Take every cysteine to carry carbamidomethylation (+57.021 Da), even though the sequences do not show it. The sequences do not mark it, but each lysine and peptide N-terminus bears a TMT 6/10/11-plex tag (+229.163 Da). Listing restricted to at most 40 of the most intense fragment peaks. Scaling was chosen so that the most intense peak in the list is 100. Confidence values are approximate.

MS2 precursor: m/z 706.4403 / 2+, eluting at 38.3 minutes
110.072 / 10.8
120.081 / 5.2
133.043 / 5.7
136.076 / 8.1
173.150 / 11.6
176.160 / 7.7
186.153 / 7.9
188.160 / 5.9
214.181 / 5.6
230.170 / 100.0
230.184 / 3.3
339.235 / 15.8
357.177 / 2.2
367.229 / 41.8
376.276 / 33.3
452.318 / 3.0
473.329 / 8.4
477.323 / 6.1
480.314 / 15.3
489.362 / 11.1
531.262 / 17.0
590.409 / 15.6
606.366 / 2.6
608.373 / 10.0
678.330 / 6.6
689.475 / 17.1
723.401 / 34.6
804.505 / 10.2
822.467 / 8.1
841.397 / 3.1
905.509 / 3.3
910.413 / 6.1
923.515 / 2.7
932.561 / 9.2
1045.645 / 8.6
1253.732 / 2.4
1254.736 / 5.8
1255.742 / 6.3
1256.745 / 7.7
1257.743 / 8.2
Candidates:
  HLQDVTLK, probability 0.99
Modifications: only the fixed ones; Elemental formula: C58[13C]8H112N14[15N]2O17; Error: +4.2 ppm; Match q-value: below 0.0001; Taxon: Mus musculus; Precursor neutral mass: 1410.866 Da
Marked peaks: imm. H 110.072 | tag ion 230.170 | a1 339.235 | internal-LQD 357.177 | b1 367.229 | y1 376.276 | a2 452.318 | b2 480.314 | y2 489.362 | y3 590.409 | b3 608.373 | y4 689.475 | b4 723.401 | y5 804.505 | b5 822.467 | b6-H2O 905.509 | b6 923.515 | y6 932.561 | y7 1045.645

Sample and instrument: Sample organism: Mus musculus. The sample: material: skeletal muscle. Proteins were cut into peptides with trypsin. Recorded on Q Exactive HF.